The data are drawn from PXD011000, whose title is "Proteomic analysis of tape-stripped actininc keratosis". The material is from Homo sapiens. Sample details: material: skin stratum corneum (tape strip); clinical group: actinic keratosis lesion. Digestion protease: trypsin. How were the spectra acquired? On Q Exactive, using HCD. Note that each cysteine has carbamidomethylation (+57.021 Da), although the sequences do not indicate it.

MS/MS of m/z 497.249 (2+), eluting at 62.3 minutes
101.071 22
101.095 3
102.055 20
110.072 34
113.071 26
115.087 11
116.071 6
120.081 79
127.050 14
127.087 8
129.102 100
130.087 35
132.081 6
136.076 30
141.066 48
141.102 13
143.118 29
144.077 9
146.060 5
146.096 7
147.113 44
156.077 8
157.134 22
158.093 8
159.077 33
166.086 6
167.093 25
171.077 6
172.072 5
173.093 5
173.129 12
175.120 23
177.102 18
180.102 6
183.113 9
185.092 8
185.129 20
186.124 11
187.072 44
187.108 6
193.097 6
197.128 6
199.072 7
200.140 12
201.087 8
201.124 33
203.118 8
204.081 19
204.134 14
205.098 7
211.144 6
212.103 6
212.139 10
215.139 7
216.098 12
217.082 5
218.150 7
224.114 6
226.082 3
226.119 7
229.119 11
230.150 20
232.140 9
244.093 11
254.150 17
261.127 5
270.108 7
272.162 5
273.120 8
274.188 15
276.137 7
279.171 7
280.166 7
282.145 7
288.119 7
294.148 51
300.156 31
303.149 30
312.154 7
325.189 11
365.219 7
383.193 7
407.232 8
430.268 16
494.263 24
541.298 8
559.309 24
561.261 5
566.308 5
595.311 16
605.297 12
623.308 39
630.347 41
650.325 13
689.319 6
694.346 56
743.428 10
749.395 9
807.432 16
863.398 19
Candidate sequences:
- ADLAESIM[Oxidation]K | confident
PTMs: oxidation on M8
Elemental formula: C41H72N10O16S
Matched intensity: 43%
Bonds covered: 7 of 8
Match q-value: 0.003
Measured neutral mass: 992.483 Da
Cleavage: one end was not made by the enzyme
Order not fixed by the main ion series: A1-D2
Explained peaks:
129.102	y1-H2O
694.346	y6
294.148	y2
187.072	b2
147.113	y1
630.347	y6-CH4SO
623.308	y5
130.087	y1-NH3
159.077	a2
300.156	b3
303.149	y5-H2O^2
494.263	y4
559.309	y5-CH4SO
230.150	y2-CH4SO
102.055	immonium E
430.268	y4-CH4SO
807.432	y7
605.297	y5-H2O
743.428	y7-CH4SO
407.232	y3
288.119	internal AES
276.137	y2-H2O
282.145	b3-H2O
312.154	y5^2
270.108	internal AES-H2O
272.162	a3